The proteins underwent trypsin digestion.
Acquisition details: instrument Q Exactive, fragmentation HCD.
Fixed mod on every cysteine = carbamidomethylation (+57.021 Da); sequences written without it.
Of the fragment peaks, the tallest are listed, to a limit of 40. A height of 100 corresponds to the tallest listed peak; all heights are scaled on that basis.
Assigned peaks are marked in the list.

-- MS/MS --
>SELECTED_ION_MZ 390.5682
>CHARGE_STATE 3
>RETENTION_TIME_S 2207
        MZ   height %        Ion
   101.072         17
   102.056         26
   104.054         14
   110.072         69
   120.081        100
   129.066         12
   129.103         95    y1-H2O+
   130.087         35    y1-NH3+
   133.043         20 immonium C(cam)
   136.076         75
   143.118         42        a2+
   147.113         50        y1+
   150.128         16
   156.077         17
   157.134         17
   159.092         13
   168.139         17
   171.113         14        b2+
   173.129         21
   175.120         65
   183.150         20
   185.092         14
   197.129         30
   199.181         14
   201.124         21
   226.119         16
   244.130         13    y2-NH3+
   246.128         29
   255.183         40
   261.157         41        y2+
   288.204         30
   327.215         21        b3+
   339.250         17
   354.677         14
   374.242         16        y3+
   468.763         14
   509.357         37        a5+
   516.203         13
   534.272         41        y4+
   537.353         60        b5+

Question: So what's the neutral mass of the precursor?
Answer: Result 1168.683 Da; calc: (m/z − 1.00728) × 3.

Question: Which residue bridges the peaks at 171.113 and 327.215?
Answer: Delta = 156.102; match: arginine (R) (residue mass 156.101).

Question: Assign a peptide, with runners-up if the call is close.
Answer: GLRPIVCINK, probability 99%

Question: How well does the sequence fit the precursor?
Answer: Theory gives m/z 390.5656; the error is then +6.6 ppm.

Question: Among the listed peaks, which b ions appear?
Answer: b2, b3 and b5.

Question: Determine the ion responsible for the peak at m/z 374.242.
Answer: m/z 374.242 = y3+; the last 3 residues (INK), charge 1+.